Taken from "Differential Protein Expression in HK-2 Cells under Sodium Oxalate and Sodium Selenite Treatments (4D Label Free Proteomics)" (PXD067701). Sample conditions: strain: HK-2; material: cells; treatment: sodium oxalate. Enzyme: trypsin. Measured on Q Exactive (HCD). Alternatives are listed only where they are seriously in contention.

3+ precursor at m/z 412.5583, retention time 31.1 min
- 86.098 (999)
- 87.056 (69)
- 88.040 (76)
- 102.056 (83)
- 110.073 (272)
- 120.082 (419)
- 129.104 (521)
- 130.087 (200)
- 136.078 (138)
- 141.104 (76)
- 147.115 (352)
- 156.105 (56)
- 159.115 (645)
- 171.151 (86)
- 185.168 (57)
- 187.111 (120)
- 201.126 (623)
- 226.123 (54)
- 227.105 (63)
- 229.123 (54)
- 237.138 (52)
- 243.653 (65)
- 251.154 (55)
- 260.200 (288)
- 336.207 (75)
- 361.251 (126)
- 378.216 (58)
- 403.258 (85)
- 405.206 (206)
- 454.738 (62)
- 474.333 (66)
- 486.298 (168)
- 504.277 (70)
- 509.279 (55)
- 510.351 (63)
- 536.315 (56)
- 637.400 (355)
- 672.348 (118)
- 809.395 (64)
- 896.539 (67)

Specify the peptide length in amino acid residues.
Length: 10 residues.

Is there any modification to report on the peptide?
Negative.

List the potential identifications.
DIVVHYTFNK
Match probability: 0.99

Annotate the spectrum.
86.098 Imm-L/I, 87.056 Imm-N, 88.040 a1, 110.073 Imm-H, 120.082 Imm-F, 129.104 y1-H2O, 130.087 y1-NH3, 136.078 Imm-Y, 147.115 y1, 201.126 a2, 229.123 b2, 237.138 int. VH, 336.207 int. VVH, 405.206 y6²⁺, 454.738 y7²⁺, 504.277 y8²⁺, 509.279 y4, 672.348 y5, 809.395 y6

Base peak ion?
m/z 86.098 is assigned as Imm-L/I, that is, the immonium ion of leucine or isoleucine.

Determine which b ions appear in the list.
b2.

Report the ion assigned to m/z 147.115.
Ion y1 is the peak at m/z 147.115: the last residue (K), charge 1+.

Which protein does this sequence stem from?
Dolichyl-diphosphooligosaccharide--protein glycosyltransferase subunit 1 (RPN1, P04843), residues 423 to 432.